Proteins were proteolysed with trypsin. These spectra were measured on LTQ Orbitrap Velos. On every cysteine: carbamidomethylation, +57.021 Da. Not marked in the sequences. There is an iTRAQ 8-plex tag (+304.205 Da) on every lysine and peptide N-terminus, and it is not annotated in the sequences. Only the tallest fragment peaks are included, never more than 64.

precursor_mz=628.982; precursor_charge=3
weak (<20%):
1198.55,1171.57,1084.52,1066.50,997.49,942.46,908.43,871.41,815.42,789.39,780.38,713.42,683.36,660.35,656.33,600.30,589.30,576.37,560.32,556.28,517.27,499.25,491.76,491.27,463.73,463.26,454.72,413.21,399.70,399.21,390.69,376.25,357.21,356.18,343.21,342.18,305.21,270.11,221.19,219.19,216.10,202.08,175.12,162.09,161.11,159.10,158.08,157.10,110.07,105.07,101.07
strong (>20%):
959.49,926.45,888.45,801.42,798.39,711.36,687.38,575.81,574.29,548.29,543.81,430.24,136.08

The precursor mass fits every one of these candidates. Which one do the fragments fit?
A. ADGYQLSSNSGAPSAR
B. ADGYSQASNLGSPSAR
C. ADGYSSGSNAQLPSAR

B

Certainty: 99%
Assignments: 175.12 = y1 | 430.24 = y4 | 517.27 = y5 | 574.29 = y6 | 687.38 = y7 | 801.42 = y8 | 888.45 = y9 | 959.49 = y10 | 376.25 = b1 | 491.27 = b2 | 548.29 = b3 | 711.36 = b4 | 798.39 = b5 | 926.45 = b6 | 997.49 = b7 | 1084.52 = b8 | 1198.55 = b9 | 413.21 = y4-NH3 | 556.28 = y6-H2O | 871.41 = y9-NH3 | 942.46 = y10-NH3 | 780.38 = b5-H2O | 908.43 = b6-H2O | 1066.50 = b8-H2O | 683.36 = a4 | 202.08 = internal SN | 216.10 = internal SQ | 101.07 = immonium Q | 136.08 = immonium Y | 305.21 = whole tag